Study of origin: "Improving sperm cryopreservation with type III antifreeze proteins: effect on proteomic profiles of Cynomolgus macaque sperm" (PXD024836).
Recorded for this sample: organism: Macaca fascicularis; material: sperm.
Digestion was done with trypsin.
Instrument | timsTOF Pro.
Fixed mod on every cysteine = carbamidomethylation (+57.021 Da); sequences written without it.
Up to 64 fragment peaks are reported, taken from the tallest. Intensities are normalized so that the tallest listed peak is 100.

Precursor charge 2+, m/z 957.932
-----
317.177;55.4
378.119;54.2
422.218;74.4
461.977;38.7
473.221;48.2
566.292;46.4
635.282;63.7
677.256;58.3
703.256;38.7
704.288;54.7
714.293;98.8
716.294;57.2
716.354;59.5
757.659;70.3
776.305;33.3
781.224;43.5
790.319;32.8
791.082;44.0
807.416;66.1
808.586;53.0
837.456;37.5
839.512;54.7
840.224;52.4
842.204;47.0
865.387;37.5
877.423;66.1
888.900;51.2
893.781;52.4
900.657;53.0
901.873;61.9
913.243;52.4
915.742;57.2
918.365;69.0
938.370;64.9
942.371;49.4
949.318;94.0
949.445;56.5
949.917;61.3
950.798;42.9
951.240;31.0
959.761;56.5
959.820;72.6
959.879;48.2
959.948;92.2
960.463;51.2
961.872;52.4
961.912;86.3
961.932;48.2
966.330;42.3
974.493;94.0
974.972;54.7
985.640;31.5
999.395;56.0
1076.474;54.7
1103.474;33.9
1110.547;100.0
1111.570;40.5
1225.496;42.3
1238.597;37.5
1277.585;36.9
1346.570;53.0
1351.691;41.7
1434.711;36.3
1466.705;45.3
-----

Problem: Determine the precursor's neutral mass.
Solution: Evaluating 2 × (m/z − 1.00728) gives 1913.849 Da.

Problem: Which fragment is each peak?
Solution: 422.218 = y4, 716.354 = y6, 1110.547 = y10, 1238.597 = y11, 1351.691 = y12, 1466.705 = y13, 677.256 = b6, 942.371 = b8, 999.395 = b9, 1346.570 = b12, 317.177 = y3-H2O

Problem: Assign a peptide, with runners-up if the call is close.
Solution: GEMMDLQHGSLFFSTSK, 99%

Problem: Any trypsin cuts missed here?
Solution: None.